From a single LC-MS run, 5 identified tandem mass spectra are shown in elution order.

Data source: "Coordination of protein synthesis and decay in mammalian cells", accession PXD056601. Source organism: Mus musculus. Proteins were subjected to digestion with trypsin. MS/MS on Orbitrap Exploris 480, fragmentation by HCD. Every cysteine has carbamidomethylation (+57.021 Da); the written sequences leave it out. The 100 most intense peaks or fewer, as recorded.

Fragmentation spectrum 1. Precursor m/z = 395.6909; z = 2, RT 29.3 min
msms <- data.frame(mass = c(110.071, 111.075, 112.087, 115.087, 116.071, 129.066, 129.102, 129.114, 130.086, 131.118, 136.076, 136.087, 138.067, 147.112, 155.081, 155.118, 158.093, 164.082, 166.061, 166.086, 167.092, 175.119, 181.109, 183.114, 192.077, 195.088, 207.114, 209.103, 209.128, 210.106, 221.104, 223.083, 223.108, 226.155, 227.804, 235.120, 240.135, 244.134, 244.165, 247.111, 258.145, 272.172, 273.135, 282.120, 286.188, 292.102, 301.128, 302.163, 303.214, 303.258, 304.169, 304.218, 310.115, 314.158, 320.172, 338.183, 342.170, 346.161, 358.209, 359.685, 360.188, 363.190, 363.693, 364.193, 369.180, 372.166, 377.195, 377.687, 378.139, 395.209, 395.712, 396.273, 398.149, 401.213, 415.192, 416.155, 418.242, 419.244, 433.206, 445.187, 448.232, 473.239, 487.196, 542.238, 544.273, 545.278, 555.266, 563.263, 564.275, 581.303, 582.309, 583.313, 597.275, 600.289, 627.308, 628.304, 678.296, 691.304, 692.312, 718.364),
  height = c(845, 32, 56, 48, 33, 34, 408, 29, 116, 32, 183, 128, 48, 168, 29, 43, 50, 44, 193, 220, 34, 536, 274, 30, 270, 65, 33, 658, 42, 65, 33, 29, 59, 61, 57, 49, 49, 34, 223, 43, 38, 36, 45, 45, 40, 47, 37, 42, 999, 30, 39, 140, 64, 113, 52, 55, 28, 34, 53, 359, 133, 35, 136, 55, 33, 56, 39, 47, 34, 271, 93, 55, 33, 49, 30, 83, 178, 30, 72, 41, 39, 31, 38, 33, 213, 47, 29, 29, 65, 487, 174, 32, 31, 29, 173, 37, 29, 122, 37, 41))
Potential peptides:
- VM(ox)ADNPK	90%
Fragment annotation: y1-H2O = 129.10, y1-NH3 = 130.09, y1 = 147.11, b2-CH4SO = 183.11, y2-H2O = 226.16, y2 = 244.17, b2 = 247.11, y6-CH4SO^2+ = 314.16, y6^2+ = 346.16, y3 = 358.21, precursor-CH4SO^2+ = 363.69, precursor-CH4SO^2+ 13C = 364.19, y4 = 473.24, y5 = 544.27, y5 13C = 545.28, y6-CH4SO = 627.31, y6 = 691.30, y6 13C = 692.31

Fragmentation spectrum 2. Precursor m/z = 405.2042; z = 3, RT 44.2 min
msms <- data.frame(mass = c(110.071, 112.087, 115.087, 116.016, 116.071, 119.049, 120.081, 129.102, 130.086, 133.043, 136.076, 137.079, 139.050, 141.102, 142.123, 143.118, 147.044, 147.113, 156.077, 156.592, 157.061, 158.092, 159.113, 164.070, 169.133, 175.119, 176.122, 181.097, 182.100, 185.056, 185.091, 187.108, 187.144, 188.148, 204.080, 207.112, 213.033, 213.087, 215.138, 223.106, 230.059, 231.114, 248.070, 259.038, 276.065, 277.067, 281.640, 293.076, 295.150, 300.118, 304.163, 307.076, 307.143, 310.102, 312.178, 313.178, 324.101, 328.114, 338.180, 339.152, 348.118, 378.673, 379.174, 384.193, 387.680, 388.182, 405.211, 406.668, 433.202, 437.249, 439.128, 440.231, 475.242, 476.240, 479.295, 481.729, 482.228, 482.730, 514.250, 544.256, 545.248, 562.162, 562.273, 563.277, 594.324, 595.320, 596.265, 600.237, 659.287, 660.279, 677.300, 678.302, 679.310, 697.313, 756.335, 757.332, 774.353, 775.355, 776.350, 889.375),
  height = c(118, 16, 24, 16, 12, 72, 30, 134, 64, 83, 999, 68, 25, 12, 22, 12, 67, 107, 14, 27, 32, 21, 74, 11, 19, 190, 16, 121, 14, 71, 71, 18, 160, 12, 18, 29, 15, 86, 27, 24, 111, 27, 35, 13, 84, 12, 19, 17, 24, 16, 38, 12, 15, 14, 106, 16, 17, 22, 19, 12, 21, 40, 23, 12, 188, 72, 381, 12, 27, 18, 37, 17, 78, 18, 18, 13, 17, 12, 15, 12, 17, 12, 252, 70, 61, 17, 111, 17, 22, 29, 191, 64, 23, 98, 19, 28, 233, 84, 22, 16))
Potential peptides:
- SVIDHQGAVCK	90%
Fragment annotation: Imm-H = 110.07, y1-H2O = 129.10, y1-NH3 = 130.09, Imm-C(cam) = 133.04, y1 = 147.11, a2 = 159.11, b2 = 187.11, y2 = 307.14, y9^2+ = 514.25
Probable co-eluting peptide: YCDPDSYHR [z=3] - y1 = 175.12, y2 = 312.18, b2 = 324.10, b3 = 439.13, y3 = 475.24, y4 = 562.27, y5 = 677.30, y6 = 774.35, y7 = 889.38

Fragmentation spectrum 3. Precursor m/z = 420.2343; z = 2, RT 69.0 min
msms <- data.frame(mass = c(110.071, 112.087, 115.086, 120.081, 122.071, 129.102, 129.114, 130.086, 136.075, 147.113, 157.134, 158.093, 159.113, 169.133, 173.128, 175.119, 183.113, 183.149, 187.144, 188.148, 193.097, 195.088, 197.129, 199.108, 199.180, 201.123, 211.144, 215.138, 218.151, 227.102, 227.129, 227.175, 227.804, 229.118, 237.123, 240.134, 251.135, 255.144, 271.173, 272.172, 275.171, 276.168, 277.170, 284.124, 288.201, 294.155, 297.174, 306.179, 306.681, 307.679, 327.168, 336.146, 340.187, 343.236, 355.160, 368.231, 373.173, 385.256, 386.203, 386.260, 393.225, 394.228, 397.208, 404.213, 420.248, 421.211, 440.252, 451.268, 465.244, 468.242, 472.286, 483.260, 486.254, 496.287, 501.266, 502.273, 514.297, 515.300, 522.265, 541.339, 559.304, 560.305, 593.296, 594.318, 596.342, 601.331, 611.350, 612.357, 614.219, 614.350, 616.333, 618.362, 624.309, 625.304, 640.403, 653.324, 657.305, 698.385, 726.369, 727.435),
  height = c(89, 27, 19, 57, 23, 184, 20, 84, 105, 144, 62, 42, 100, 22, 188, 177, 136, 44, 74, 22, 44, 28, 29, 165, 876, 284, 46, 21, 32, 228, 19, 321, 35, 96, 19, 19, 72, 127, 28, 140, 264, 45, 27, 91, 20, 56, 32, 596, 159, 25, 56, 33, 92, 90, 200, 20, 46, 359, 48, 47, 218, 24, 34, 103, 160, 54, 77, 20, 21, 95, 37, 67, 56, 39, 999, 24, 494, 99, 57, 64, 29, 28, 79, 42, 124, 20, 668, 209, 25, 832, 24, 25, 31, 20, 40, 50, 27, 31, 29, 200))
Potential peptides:
- LDPELPR	99%
Fragment annotation: Imm-R-NH3 = 112.09, Imm-R = 129.11, y1-NH3 = 158.09, y1 = 175.12, a2 = 201.12, b2 = 229.12, y2-NH3 = 255.14, y2 = 272.17, y5-H2O^2+ = 297.17, y5^2+ = 306.18, y5^2+ 13C = 306.68, int(PEL) = 340.19, y3-NH3 = 368.23, y3 = 385.26, y3 13C = 386.26, y4-H2O = 496.29, y4 = 514.30, y4 13C = 515.30, y5-NH3 = 594.32, y5 = 611.35, y5 13C = 612.36

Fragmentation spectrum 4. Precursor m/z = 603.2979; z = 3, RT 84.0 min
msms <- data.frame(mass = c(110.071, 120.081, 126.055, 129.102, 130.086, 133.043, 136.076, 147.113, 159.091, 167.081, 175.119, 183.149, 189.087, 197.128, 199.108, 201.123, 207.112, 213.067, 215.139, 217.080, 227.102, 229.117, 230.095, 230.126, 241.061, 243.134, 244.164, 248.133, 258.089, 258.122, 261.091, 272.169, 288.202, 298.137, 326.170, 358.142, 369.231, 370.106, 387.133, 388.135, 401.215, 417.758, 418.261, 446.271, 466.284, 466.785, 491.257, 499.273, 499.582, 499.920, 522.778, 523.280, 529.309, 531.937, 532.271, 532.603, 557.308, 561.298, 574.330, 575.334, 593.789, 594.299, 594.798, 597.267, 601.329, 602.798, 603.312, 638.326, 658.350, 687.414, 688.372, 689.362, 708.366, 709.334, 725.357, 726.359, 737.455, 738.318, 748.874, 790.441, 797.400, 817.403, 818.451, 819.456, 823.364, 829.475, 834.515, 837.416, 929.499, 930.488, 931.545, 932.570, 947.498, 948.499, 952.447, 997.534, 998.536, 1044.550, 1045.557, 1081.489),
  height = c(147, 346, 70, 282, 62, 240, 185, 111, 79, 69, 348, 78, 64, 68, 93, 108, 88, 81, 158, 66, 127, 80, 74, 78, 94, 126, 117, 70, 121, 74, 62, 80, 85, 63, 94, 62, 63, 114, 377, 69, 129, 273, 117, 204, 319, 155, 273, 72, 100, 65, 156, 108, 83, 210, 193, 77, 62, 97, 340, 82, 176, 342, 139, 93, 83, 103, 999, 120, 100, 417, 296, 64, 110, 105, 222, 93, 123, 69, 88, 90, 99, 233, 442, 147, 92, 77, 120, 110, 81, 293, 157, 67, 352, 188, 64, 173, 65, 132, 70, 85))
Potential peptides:
- VDPPCELPELEKPER	90%
Fragment annotation: Imm-C(cam) = 133.04, y1 = 175.12, y3 = 401.22, y8^2+ = 499.27, y12^3+ = 499.58, y12^3+ 13C = 499.92, y4 = 529.31, y13^3+ = 531.94, y13^3+ 13C = 532.27, y13^3+ 13C2 = 532.60, y5 = 658.35, y12^2+ = 748.87, y13^2+ = 797.40, b14^2+ = 817.40, y8 = 997.53, y8 13C = 998.54
Probable co-eluting peptide: CPEMLQSLAR [z=2] - b2 = 258.09, b3 = 387.13, y4 = 446.27, y5 = 574.33, y6 = 687.41, y7 = 818.45, y8 = 947.50, y9 = 1044.55

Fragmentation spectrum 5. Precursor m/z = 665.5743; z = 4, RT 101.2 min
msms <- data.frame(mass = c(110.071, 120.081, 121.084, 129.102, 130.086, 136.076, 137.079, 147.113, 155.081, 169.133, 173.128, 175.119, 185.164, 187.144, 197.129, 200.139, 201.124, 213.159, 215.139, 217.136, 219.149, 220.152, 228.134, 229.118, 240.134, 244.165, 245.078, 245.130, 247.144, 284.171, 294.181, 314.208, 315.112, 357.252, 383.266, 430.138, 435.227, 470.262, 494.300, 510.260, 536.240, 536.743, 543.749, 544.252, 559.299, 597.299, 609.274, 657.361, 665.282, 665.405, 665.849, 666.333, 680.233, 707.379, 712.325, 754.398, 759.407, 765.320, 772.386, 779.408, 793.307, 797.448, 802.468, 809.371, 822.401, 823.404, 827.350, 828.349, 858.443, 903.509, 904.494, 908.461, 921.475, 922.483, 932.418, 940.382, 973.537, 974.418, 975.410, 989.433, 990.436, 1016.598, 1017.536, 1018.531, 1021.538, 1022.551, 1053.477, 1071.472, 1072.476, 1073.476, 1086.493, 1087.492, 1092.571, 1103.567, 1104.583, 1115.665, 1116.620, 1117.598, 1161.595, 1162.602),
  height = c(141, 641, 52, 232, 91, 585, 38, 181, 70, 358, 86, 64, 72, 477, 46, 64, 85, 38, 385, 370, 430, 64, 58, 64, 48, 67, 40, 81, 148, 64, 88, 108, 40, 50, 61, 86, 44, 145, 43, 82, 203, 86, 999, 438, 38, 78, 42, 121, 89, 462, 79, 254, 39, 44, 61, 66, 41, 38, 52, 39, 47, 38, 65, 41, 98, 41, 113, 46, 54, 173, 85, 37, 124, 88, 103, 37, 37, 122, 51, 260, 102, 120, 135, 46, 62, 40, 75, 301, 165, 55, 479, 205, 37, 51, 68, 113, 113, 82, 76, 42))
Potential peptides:
- FVLSGNLHGGSVVASYPFDDSPEHK	90%
Fragment annotation: Imm-H = 110.07, Imm-F = 120.08, Imm-F 13C = 121.08, y1-H2O = 129.10, y1-NH3 = 130.09, Imm-Y = 136.08, Imm-Y 13C = 137.08, y1 = 147.11, a2 = 219.15, a2 13C = 220.15, b2 = 247.14, y2 = 284.17, y9^2+ = 536.24, y9^2+ 13C = 536.74, y5 = 597.30, y6 = 712.33, y7 = 827.35, y7 13C = 828.35, b9-NH3 = 908.46, y8 = 974.42, y9 = 1071.47, y9 13C = 1072.48, y9 13C2 = 1073.48